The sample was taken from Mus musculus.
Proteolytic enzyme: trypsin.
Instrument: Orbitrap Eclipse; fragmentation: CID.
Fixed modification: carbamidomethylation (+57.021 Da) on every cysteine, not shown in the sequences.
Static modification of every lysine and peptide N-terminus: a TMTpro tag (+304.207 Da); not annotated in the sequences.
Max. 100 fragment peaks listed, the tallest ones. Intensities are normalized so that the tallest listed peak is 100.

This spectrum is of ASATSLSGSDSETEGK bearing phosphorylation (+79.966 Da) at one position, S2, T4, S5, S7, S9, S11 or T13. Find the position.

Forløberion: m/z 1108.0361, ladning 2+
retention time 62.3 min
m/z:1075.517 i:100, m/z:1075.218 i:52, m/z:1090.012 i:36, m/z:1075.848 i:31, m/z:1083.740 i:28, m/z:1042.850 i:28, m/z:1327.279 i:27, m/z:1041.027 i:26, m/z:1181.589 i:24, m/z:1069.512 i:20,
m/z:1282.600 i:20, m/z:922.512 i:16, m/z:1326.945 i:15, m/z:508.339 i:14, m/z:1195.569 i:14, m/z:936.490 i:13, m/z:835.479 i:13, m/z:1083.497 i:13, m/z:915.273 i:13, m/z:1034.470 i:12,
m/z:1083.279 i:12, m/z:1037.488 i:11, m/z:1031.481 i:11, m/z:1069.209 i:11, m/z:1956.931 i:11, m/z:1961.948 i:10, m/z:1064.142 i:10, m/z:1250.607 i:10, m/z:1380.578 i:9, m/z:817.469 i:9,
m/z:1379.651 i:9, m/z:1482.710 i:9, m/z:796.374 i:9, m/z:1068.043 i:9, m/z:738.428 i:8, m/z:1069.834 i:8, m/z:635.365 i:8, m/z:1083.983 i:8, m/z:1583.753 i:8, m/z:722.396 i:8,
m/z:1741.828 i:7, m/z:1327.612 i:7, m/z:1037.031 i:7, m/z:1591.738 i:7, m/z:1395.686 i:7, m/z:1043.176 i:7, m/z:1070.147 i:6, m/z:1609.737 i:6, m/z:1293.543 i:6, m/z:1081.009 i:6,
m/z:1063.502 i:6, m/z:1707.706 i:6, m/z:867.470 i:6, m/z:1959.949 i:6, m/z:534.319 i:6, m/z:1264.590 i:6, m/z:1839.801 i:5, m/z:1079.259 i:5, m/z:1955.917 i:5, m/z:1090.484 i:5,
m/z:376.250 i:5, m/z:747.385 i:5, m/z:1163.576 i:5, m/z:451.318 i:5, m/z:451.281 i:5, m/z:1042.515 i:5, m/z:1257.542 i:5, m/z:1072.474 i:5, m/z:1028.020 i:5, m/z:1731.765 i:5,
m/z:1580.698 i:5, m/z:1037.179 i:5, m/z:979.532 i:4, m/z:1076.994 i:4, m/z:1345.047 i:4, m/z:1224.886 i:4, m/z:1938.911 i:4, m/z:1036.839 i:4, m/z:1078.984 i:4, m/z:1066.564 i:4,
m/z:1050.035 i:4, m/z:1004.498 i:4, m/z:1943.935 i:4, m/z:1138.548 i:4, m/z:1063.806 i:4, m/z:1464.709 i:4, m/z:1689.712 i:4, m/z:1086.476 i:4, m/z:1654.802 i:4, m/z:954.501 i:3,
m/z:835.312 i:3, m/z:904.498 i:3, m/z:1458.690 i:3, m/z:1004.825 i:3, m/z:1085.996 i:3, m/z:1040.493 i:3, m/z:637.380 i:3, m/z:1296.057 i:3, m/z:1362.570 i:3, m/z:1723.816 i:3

So it is S11: ASATSLSGSDS[Phospho]ETEGK. It is S11, and not S9, that fits y(6) at 1034.470, b(9) at 1066.564 and b(10) at 1181.589. The signal assigned to y(4) at 738.428 and y(5) at 867.470 is compatible with S11 and not with T13. Looking at b(7) at 922.512, y(6) at 1034.470 and b(10) at 1181.589, the match is with S11, not with S7.

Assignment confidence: 99%
Fragment matches: 451.318 (y(1)); 508.339 (y(2)); 637.380 (y(3)); 738.428 (y(4)); 867.470 (y(5)); 1034.470 (y(6)); 1293.543 (y(9)); 1380.578 (y(10)); 1580.698 (y(12)); 1839.801 (y(15)); 376.250 (b(1)); 534.319 (b(3)); 635.365 (b(4)); 722.396 (b(5)); 835.479 (b(6)); 922.512 (b(7)); 979.532 (b(8)); 1066.564 (b(9)); 1181.589 (b(10)); 1707.706 (b(14)); 936.490 (y(6)-H3PO4); 1138.548 (y(8)-H3PO4); 1195.569 (y(9)-H3PO4); 1282.600 (y(10)-H3PO4); 1362.570 (y(10)-H2O); 1395.686 (y(11)-H3PO4); 1482.710 (y(12)-H3PO4); 1583.753 (y(13)-H3PO4); 1654.802 (y(14)-H3PO4); 1741.828 (y(15)-H3PO4); 817.469 (b(6)-H2O); 904.498 (b(7)-H2O); 1163.576 (b(10)-H2O); 1250.607 (b(11)-H3PO4); 1379.651 (b(12)-H3PO4); 1609.737 (b(14)-H3PO4); 1689.712 (b(14)-H2O)